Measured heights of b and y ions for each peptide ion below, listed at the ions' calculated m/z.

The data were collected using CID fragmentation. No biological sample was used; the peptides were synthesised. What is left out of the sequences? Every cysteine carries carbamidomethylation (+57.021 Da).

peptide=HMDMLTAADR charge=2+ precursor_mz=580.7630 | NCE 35
175.119	3 = y1
267.138	1 = y5++
269.107	30 = b2
290.146	1 = y2
314.633	1 = b5++
361.183	2 = y3
384.134	10 = b3
389.200	1 = y7++
400.675	1 = b7++
432.220	6 = y4
436.194	1 = b8++
493.707	1 = b9++
512.234	1 = y9++
515.174	9 = b4
533.268	18 = y5
628.258	10 = b5
646.352	16 = y6
729.306	3 = b6
777.392	26 = y7
800.343	3 = b7
871.380	2 = b8
892.419	100 = y8
986.407	11 = b9
1023.460	40 = y9

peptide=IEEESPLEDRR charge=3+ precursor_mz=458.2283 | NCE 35
166.114	2 = y2++
175.119	1 = y1
223.627	1 = y3++
243.134	16 = b2
288.148	1 = y4++
331.220	2 = y2
344.690	1 = y5++
372.177	2 = b3
393.217	1 = y6++
436.733	7 = y7++
446.247	1 = y3
501.219	9 = b4
501.254	9 = y8++
565.775	100 = y9++
575.290	1 = y4
588.251	2 = b5
630.297	34 = y10++
685.304	1 = b6
688.374	1 = y5
785.426	1 = y6
798.388	1 = b7
927.431	1 = b8
1042.458	1 = b9
1130.544	1 = y9

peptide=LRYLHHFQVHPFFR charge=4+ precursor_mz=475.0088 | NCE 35
175.119	2 = y1
217.132	4 = b3++
228.471	1 = b5+++
235.127	1 = y5+++
235.132	1 = y3++
268.150	1 = y6+++
270.192	1 = b2
273.674	1 = b4++
274.157	4 = b6+++
283.658	36 = y4++
322.187	6 = y2
323.180	1 = b7+++
342.203	2 = b5++
352.187	1 = y5++
365.866	1 = b8+++
398.889	1 = b9+++
401.722	1 = y6++
405.545	27 = y9+++
410.732	7 = b6++
433.256	1 = b3
444.576	8 = b10+++
465.751	10 = y7++
469.256	100 = y3
484.267	2 = b7++
539.285	13 = y8++
543.281	1 = y12+++
546.340	2 = b4
548.296	7 = b8++
566.309	19 = y4
574.972	2 = b13+++
595.315	2 = y13+++
597.830	21 = b9++
607.815	6 = y9++
666.360	24 = b10++
676.344	1 = y10++
683.399	14 = b5
732.886	1 = y11++
802.436	1 = y6
814.418	1 = y12++
820.458	1 = b6
930.494	1 = y7
967.526	1 = b7
1077.563	1 = y8
1095.585	1 = b8
1194.653	1 = b9

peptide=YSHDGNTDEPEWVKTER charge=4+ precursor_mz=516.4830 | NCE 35
175.119	5 = y1
194.584	1 = b3++
203.108	1 = y3++
211.462	1 = y5+++
251.103	3 = b2
252.098	1 = b4++
267.156	3 = y4++
280.609	1 = b5++
304.162	2 = y2
316.690	3 = y5++
337.630	5 = b6++
348.854	45 = y8+++
388.154	12 = b7++
388.162	12 = b3
405.209	9 = y3
409.730	28 = y6++
430.210	6 = y10+++
445.667	58 = b8++
463.893	22 = y11+++
474.251	10 = y7++
503.188	47 = b4
510.189	12 = b9++
522.777	74 = y8++
533.304	11 = y4
553.574	5 = b14+++
558.715	2 = b10++
559.257	2 = y14+++
560.210	3 = b5
587.257	95 = b15+++
587.299	95 = y9++
604.943	6 = y15+++
623.236	6 = b11++
630.271	4 = b16+++
632.373	7 = y5
633.954	16 = y16+++
644.812	100 = y10++
674.253	22 = b6
695.336	19 = y11++
716.276	2 = b12++
752.357	1 = y12++
765.810	1 = b13++
775.301	7 = b7
818.452	11 = y6
838.382	1 = y14++
880.382	1 = b15++
890.328	3 = b8
947.495	2 = y7
1019.370	2 = b9
1044.547	1 = y8